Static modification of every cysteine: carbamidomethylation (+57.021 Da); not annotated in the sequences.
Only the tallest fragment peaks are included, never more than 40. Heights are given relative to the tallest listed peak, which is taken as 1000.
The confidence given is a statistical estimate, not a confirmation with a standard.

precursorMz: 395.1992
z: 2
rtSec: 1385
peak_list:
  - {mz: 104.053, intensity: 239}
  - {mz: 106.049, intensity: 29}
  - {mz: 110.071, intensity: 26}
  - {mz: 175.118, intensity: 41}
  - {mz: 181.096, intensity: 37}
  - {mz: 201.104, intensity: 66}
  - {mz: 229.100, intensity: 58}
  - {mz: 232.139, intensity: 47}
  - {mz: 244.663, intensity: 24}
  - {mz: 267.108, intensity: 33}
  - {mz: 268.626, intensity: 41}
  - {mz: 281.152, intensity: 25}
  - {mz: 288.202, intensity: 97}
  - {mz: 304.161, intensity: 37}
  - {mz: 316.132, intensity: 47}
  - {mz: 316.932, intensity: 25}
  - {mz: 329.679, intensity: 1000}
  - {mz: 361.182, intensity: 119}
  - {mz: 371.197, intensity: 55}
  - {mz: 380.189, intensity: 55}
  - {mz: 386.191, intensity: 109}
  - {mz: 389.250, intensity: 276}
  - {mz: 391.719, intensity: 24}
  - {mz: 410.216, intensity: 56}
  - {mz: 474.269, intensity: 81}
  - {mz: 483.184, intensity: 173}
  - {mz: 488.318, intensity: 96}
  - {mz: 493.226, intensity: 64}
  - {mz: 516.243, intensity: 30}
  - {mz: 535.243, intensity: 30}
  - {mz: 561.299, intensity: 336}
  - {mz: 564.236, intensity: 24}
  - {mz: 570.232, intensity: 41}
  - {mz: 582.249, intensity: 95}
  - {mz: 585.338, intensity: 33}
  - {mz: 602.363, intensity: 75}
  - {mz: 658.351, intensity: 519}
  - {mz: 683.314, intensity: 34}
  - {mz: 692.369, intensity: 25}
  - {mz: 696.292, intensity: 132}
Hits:
  MPSLEGR, probability 99%
PTMs: none; Elemental formula: C32H56N10O11S; Calculated mass: 788.3851 Da; Intensity explained: 62%; Cleavages seen: 6 of 6; Order not fixed by the main ion series: none
Fragment assignments:
- immonium M, 104.053
- y1, 175.118
- a2, 201.104
- b2, 229.100
- y2, 232.139
- y5++, 281.152
- b3, 316.132
- y6++, 329.679
- y3, 361.182
- precursor-H2O++, 386.191
- y4, 474.269
- y5, 561.299
- y6, 658.351

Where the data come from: Sample details: run type: standard. Fragmentation | HCD. Source: synthetic peptides.